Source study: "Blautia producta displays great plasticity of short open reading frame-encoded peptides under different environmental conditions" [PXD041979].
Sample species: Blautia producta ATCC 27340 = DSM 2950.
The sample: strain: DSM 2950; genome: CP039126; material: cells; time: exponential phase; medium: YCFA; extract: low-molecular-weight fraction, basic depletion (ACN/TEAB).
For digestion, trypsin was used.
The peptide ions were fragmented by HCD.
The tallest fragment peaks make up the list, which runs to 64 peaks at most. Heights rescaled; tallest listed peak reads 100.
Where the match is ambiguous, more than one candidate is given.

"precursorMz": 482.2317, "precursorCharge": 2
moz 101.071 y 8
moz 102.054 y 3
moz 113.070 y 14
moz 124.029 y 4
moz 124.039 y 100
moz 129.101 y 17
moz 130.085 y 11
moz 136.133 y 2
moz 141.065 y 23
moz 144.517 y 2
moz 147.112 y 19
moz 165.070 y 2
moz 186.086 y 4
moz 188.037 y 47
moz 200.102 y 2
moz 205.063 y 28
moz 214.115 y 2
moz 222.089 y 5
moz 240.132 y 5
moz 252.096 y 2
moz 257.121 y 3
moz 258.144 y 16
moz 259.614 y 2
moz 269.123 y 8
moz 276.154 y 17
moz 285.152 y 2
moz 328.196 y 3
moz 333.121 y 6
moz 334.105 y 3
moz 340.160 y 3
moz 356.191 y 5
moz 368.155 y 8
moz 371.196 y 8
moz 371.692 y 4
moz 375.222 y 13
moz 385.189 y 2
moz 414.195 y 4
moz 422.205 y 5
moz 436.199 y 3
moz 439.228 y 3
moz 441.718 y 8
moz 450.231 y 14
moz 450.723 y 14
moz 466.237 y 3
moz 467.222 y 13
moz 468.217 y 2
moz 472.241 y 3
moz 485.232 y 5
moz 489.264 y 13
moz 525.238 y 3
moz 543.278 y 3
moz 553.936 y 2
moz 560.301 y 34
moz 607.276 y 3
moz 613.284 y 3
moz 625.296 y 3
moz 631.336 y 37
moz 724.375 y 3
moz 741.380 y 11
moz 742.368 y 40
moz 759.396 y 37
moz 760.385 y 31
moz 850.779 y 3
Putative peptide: GM[Oxidation]QAANVEK (almost certain, 99%)
Matched intensity: 57%
Cleavages seen: 7 of 8
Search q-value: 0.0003
Protein match: Cold-shock protein (GXM18_07700, A0ABX6J5K1)
Species: Blautia producta
Measured neutral mass: 962.449 Da
What each peak is:
moz 101.071 y 8 ann imm. Q
moz 102.054 y 3 ann imm. E
moz 113.070 y 14 ann ?
moz 124.029 y 4 ann ?
moz 124.039 y 100 ann ?
moz 129.101 y 17 ann y1-H2O
moz 130.085 y 11 ann y1-NH3
moz 136.133 y 2 ann ?
moz 141.065 y 23 ann b2-CH4SO
moz 144.517 y 2 ann ?
moz 147.112 y 19 ann y1
moz 165.070 y 2 ann ?
moz 186.086 y 4 ann int AN
moz 188.037 y 47 ann ?
moz 200.102 y 2 ann int QA
moz 205.063 y 28 ann b2
moz 214.115 y 2 ann int NV
moz 222.089 y 5 ann ?
moz 240.132 y 5 ann ?
moz 252.096 y 2 ann ?
moz 257.121 y 3 ann int AAN
moz 258.144 y 16 ann y2-H2O
moz 259.614 y 2 ann ?
moz 269.123 y 8 ann b3-CH4SO
moz 276.154 y 17 ann y2
moz 285.152 y 2 ann int ANV
moz 328.196 y 3 ann ?
moz 333.121 y 6 ann b3
moz 334.105 y 3 ann ?
moz 340.160 y 3 ann b4-CH4SO
moz 356.191 y 5 ann int AANV
moz 368.155 y 8 ann ?
moz 371.196 y 8 ann y7-H2O 2+
moz 371.692 y 4 ann y7-NH3 2+
moz 375.222 y 13 ann y3
moz 385.189 y 2 ann ?
moz 414.195 y 4 ann int ANVE
moz 422.205 y 5 ann ?
moz 436.199 y 3 ann ?
moz 439.228 y 3 ann ?
moz 441.718 y 8 ann ?
moz 450.231 y 14 ann prec-CH4SO 2+
moz 450.723 y 14 ann ?
moz 466.237 y 3 ann ?
moz 467.222 y 13 ann ?
moz 468.217 y 2 ann ?
moz 472.241 y 3 ann y4-NH3
moz 485.232 y 5 ann ?
moz 489.264 y 13 ann y4
moz 525.238 y 3 ann b6-CH4SO
moz 543.278 y 3 ann y5-NH3
moz 553.936 y 2 ann ?
moz 560.301 y 34 ann y5
moz 607.276 y 3 ann ?
moz 613.284 y 3 ann ?
moz 625.296 y 3 ann ?
moz 631.336 y 37 ann y6
moz 724.375 y 3 ann ?
moz 741.380 y 11 ann y7-H2O
moz 742.368 y 40 ann y7-NH3
moz 759.396 y 37 ann y7
moz 760.385 y 31 ann ?
moz 850.779 y 3 ann ?